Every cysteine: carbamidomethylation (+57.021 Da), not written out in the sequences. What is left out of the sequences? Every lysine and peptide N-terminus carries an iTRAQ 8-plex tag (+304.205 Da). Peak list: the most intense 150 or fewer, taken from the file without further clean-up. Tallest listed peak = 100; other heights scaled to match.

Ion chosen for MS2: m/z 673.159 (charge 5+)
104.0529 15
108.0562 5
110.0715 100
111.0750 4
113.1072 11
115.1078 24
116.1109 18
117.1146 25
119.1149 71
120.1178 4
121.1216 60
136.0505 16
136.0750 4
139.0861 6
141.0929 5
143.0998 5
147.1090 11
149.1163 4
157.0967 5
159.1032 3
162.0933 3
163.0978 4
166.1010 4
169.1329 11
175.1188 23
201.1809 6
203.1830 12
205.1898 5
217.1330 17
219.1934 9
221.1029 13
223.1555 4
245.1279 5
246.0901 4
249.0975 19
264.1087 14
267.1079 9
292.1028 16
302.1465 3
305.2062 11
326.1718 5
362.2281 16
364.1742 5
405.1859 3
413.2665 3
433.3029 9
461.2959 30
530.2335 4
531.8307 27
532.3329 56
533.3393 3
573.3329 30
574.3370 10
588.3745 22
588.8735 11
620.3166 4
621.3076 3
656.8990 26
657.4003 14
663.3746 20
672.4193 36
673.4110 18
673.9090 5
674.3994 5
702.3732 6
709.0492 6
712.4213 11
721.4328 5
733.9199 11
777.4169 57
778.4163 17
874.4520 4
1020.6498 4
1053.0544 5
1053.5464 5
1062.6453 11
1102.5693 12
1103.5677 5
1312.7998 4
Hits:
* GVAMNPVEHPFGGGNH[+15.9949]QHIGKPSTIR	low, 55%
* GVAMNPVEH[+15.9949]PFGGGNHQHIGKPSTIR	very low, 20%
* GVAMNPVEHP[+15.9949]FGGGNHQHIGKPSTIR	very low, 15%
Observed mass: 3360.759 Da
Fragment ions under the best match: 104.0529 [imm(M)] | 110.0715 [imm(H)] | 111.0750 [imm(H) M+1] | 113.1072 [reporter] | 115.1078 [reporter] | 116.1109 [reporter] | 117.1146 [reporter] | 119.1149 [reporter] | 120.1178 [reporter] | 121.1216 [reporter] | 175.1188 [y1] | 217.1330 [internal-PF-CO] | 245.1279 [internal-PF] | 246.0901 [internal-MN] | 249.0975 [internal-EH-H2O] | 267.1079 [internal-EH] | 302.1465 [internal-PFG] | 362.2281 [b1] | 433.3029 [a2] | 461.2959 [b2] | 530.2335 [internal-PFGGGN] | 531.8307 [y7(2+)] | 532.3329 [b3] | 533.3393 [b3 M+1] | 573.3329 [y5] | 574.3370 [y5 M+1] | 588.3745 [y8(2+)] | 588.8735 [y8(2+) M+1] | 620.3166 [b9(2+)] | 656.8990 [y9(2+)] | 657.4003 [y9(2+) M+1] | 663.3746 [b4] | 712.4213 [y10-NH3(2+)] | 777.4169 [b5] | 778.4163 [b5 M+1] | 874.4520 [b6] | 1053.0544 [y17-H2O(2+)] | 1062.6453 [y7] | 1102.5693 [b8] | 1103.5677 [b8 M+1] | 1312.7998 [y9]

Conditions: Proteins were digested with trypsin. Recorded on Q Exactive.